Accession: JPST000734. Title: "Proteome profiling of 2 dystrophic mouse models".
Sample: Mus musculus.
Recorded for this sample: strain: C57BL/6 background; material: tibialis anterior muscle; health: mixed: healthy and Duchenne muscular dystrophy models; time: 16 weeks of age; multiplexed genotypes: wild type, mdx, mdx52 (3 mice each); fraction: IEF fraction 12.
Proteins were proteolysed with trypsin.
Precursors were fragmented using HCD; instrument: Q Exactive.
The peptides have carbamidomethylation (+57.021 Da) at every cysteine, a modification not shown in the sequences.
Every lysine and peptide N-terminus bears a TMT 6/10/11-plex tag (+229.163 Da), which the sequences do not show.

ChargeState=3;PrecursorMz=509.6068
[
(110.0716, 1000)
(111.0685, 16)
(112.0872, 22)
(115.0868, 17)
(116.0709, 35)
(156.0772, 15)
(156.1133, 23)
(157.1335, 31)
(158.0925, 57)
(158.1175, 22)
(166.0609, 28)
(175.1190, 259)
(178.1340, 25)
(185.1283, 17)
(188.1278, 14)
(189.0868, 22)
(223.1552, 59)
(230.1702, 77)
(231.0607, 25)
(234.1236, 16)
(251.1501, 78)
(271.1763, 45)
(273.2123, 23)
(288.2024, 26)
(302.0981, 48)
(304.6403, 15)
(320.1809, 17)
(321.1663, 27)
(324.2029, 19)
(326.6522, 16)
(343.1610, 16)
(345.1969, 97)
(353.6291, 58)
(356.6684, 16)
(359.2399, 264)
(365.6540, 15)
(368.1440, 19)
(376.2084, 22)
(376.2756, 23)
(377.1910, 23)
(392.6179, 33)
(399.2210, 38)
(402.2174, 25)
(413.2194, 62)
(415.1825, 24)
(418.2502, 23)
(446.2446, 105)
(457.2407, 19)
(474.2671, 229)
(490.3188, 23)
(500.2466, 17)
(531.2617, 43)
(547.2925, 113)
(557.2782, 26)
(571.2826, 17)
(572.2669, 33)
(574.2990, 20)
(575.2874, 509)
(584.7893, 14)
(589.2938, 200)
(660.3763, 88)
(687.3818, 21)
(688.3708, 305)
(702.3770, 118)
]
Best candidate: DTQ(+0.98)LHLDDALR
Chance of being right: 99%
Formula: C62[13C]4H108N17[15N]O23; Mass error: +3.0 ppm; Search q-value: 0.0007; Measured neutral mass: 1525.799 Da; Residues the ladder does not order: none
Peak annotations: 110.0716 (immonium H), 575.2874 (b3), 688.3708 (b4), 359.2399 (y3), 175.1190 (y1), 474.2671 (y4), 589.2938 (y5), 702.3770 (y6), 547.2925 (a3), 446.2446 (b2), 345.1969 (b1), 660.3763 (a4), 251.1501 (int LH), 230.1702 (whole tag), 413.2194 (b5^2), 223.1552 (int LH-28), 158.0925 (y1-17), 302.0981 (int DDA), 271.1763 (y2-17), 572.2669 (y5-17), 157.1335 (int AL-28), 288.2024 (y2), 557.2782 (b3-18), 231.0607 (int DD), 415.1825 (int LDDA), 418.2502 (a2), 112.0872 (immonium R-17), 457.2407 (y4-17), 185.1283 (int AL), 571.2826 (y5-18), 584.7893 (b8^2)